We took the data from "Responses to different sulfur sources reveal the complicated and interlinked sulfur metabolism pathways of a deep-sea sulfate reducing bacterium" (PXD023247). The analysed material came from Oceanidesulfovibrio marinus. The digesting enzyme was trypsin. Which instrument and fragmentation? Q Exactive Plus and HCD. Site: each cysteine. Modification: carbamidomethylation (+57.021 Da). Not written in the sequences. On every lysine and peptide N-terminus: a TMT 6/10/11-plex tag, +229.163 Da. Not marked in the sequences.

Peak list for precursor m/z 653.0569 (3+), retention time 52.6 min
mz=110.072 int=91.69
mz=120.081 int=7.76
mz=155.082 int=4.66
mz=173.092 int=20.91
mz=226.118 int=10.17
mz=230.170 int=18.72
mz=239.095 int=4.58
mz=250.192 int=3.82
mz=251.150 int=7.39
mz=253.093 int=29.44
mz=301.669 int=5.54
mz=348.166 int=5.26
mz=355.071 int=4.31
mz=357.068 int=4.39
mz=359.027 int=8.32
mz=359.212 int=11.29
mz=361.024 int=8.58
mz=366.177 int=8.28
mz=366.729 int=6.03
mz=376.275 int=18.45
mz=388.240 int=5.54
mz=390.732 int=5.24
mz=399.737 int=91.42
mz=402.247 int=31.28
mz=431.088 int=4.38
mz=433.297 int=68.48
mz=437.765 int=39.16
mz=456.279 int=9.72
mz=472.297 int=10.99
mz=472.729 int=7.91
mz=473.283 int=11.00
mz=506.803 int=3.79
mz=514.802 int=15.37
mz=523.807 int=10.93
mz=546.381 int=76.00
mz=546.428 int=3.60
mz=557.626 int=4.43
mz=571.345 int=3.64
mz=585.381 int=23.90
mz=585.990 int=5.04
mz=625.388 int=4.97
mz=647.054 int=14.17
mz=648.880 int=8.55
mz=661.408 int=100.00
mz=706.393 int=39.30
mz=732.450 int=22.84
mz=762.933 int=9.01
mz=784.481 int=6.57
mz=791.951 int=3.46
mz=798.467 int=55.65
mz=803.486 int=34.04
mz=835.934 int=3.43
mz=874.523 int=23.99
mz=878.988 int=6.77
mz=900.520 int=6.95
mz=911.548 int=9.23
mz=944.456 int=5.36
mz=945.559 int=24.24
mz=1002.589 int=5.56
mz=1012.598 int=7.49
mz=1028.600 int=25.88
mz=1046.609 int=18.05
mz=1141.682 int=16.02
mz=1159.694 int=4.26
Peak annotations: [(376.275, "y1"), (433.297, "y2"), (546.381, "y3"), (661.408, "y4"), (798.467, "y5"), (399.737, "y5^2"), (911.548, "y6"), (456.279, "y6^2"), (1012.598, "y7"), (506.803, "y7^2"), (359.212, "b1"), (472.297, "b2"), (585.381, "b3"), (732.450, "b4"), (803.486, "b5"), (874.523, "b6"), (945.559, "b7"), (1046.609, "b8"), (1159.694, "b9"), (648.880, "b10^2"), (706.393, "b11^2"), (762.933, "b12^2"), (390.732, "y5-H2O^2"), (1028.600, "b8-H2O"), (1141.682, "b9-H2O"), (647.054, "precursor-H2O^3"), (155.082, "AT-H2O internal"), (173.092, "AT internal"), (251.150, "LH internal"), (253.093, "HD internal"), (366.177, "LHD internal"), (110.072, "immonium H"), (120.081, "immonium F"), (230.170, "intact tag")]
Sequence: EILFAAATLHDLGK
Confidence in the match: confident
Modifications: only the fixed ones
Precursor mass error: +2.0 ppm
Share of listed intensity explained: 79%
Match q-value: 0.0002